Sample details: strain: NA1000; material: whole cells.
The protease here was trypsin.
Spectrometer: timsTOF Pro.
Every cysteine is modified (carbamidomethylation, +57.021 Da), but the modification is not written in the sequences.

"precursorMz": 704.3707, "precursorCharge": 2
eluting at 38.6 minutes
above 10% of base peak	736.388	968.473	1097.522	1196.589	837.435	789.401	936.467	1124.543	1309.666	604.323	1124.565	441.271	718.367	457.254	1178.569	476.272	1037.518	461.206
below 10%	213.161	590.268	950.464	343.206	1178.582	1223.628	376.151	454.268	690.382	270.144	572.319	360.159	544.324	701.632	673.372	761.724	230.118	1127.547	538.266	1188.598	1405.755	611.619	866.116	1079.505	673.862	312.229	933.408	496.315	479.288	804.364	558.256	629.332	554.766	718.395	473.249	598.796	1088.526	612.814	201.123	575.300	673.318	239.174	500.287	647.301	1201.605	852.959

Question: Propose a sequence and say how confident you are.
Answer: ALVSTFANFNPAR
ID confidence: 99%

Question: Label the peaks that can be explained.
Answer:
ion	m/z
y(3)	343.206
b(5)-H2O	454.268
y(4)	457.254
y(5)	604.323
b(7)	690.382
y(6)	718.367
y(7)	789.401
y(8)	936.467
y(9)	1037.518
y(10)	1124.543
y(11)	1223.628
Probably mixed in: VLVEMTPYDLTK (2+), giving b(2) 213.161, b(3) 312.229, b(4) 441.271, y(4) 476.272, y(6) 736.388, y(7) 837.435, y(8) 968.473, y(9) 1097.522, y(10) 1196.589, y(11) 1309.666